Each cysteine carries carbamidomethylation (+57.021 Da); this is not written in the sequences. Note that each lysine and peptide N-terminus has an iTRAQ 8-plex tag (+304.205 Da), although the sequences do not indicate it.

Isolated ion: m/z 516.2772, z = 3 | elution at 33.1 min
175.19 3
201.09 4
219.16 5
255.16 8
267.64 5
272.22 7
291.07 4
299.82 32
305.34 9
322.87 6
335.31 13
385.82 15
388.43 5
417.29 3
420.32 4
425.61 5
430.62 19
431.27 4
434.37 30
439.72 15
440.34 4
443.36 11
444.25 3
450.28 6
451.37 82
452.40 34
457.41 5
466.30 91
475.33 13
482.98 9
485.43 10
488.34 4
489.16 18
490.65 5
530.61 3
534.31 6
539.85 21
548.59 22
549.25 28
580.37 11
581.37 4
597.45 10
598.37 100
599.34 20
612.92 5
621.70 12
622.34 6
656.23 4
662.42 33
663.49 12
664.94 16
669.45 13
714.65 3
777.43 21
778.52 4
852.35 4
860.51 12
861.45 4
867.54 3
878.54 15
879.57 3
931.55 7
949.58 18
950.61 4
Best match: EDIDTAM(ox)K, 0.99
Mods: oxidation on M7; Precursor error: -4.7 ppm; Bonds covered: 5 of 7; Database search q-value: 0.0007; Observed mass: 1545.810 Da; Stretches of unproven order: E1-I3
Marked peaks: 451.37: y1; 598.37: y2; 299.82: y2++; 669.45: y3; 335.31: y3++; 385.82: y4++; 443.36: y5++; 662.42: b3; 777.43: b4; 878.54: b5; 439.72: b5++; 949.58: b6; 475.33: b6++; 580.37: y2-H2O; 867.54: y5-H2O; 860.51: b5-H2O; 931.55: b6-H2O; 466.30: b6-H2O++; 539.85: b7-H2O++; 434.37: b1 or y1-NH3; 452.40: y1 M+1; 599.34: y2 M+1; 663.49: b3 M+1; 778.52: b4 M+1; 861.45: b5-H2O M+1; 879.57: b5 M+1; 950.61: b6 M+1

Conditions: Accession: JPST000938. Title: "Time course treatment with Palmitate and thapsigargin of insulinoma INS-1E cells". Sampled organism(s): Rattus rattus. Sample conditions: material: INS-1E insulinoma cells; strain: INS-1E. Proteolytic enzyme: trypsin. Spectra were recorded on LTQ Orbitrap Velos using CID fragmentation. Fragment m/z values are accurate only to about 0.5.